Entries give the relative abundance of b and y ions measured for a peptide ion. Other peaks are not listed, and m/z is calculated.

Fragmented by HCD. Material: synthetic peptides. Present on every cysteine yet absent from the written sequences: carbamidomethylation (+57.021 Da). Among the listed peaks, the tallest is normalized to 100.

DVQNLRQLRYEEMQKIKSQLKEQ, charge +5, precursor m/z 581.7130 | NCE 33
147.076 100 y1
215.103 15 b2
276.119 4 y2
343.161 2 b3
404.214 9 y3
430.745 9 y7 2+
454.259 4 y11 3+
487.287 7 y8 2+
517.298 7 y4
540.287 2 y13 3+
551.335 13 y9 2+
615.364 4 y10 2+
643.852 2 b10 2+
645.357 4 y5
680.884 2 y11 2+
684.370 4 y16 3+
708.373 6 b11 2+
725.056 2 b17 3+
726.389 4 b6
727.056 3 y17 3+
732.389 15 y6
772.894 15 b12 2+
834.448 3 b20 3+
838.415 5 b13 2+
860.484 10 y7

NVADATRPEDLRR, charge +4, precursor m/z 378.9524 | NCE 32
166.114 1 y2 2+
175.119 16 y1
214.119 2 b2
222.656 100 y3 2+
280.169 3 y4 2+
314.514 1 y7 3+
331.220 1 y2
344.690 1 y5 2+
348.197 2 y8 3+
371.876 6 y9 3+
393.217 5 y6 2+
410.218 5 y10 3+
433.897 8 y11 3+
444.304 1 y3
466.920 1 y12 3+
471.267 1 y7 2+
521.791 1 y8 2+
557.310 3 y9 2+
614.823 3 y10 2+
650.342 1 y11 2+

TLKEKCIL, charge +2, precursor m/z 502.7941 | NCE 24
132.102 8 y1
215.139 37 b2
245.186 10 y2
343.234 3 b3
380.705 11 b6 2+
395.728 57 y6 2+
405.217 5 y3
437.247 100 b7 2+
452.270 14 y7 2+
472.277 8 b4
533.312 5 y4
600.372 6 b5
662.354 21 y5
760.402 13 b6
790.449 80 y6
873.486 11 b7

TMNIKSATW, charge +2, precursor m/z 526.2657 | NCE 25
205.097 100 y1
233.095 32 b2
306.145 11 y2
347.138 14 b3
373.697 1 b7 2+
377.182 1 y3
410.222 2 y7 2+
424.221 1 b8 2+
460.222 7 b4
464.214 1 y4
475.742 5 y8 2+
588.317 1 b5
592.309 22 y5
675.349 1 b6
705.393 15 y6
746.387 7 b7
819.436 88 y7
847.434 22 b8
950.476 3 y8

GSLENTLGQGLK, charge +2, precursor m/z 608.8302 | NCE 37
145.061 12 b2
147.113 29 y1
258.145 16 b3
260.197 9 y2
308.195 1 y6 2+
317.218 44 y3
387.187 5 b4
445.277 13 y4
502.298 100 y5
602.278 1 b6
615.382 48 y6
716.430 40 y7
830.473 67 y8
959.516 41 y9
1072.600 3 y10